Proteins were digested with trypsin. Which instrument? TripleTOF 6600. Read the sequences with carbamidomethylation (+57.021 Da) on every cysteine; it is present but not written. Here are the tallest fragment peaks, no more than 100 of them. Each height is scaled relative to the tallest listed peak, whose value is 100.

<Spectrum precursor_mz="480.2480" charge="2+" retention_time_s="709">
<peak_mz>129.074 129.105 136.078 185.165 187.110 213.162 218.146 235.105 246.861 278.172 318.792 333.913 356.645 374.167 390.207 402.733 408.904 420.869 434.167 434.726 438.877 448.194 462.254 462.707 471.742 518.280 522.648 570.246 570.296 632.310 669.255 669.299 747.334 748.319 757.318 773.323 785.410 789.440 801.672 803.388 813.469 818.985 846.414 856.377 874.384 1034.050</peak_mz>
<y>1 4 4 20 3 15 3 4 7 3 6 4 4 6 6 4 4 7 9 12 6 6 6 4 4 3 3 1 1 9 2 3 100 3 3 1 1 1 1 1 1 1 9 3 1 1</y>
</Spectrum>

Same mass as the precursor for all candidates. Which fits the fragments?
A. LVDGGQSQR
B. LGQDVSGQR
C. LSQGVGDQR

Option A: LVDGGQSQR. b and y ion matches: 7 for A, 1 for B and 1 for C.

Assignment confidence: probable, 95%
Assignments: 390.207 y3 +SQR, 632.310 y6 +GGQ, 747.334 y7 +D, 374.167 y7++, 846.414 y8 +V, 213.162 b2 +LV, 570.296 b6, 185.165 a2, 471.742 precursor-NH3++